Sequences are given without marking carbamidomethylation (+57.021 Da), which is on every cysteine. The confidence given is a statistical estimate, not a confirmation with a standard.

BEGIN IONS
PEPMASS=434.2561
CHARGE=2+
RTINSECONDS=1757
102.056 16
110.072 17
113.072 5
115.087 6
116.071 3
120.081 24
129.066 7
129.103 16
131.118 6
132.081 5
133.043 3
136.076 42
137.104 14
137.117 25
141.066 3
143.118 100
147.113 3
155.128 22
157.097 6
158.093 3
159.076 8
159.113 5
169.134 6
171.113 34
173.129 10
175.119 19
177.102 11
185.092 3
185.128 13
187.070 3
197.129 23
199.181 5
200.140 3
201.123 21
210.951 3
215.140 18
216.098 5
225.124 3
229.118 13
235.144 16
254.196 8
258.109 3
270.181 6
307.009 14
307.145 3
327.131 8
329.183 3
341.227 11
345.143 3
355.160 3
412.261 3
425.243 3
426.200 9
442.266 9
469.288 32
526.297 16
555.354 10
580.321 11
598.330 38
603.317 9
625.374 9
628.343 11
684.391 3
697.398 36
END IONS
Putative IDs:
1. GLVEGASVK[+8.0142]: 0.99
PTMs: a heavy SILAC label on K9; Elemental formula: C31[13C]6H66N8[15N]2O13; Monoisotopic mass: 866.4953 Da; Mass error: +2.7 ppm; Intensity explained: 46%; Cleavages seen: 7 of 8; Neutral mass: 866.498 Da; Stretches of unproven order: G1-L2
Marked peaks: {"a2": 143.118, "y6": 598.330, "y7": 697.398, "b2": 171.113, "y5": 469.288, "y1-H2O": 137.117, "y1": 155.128, "immonium E": 102.056, "y5^2": 235.144, "y6-H2O": 580.321, "y3": 341.227, "y2": 254.196, "b3": 270.181, "internal GAS": 216.098, "y4": 412.261, "internal EGA": 258.109, "internal EGAS": 345.143}

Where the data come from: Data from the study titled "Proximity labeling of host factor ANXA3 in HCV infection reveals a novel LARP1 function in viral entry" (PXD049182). Experimental condition: organism: Homo sapiens; hepatitis C virus; strain: Huh7.5; material: cell lysate streptavidin pull-down; extract: biotinylated proteins, streptavidin enrichment, in-gel trypsin digest. Proteolysis: trypsin. MS/MS on Q Exactive, fragmentation by HCD.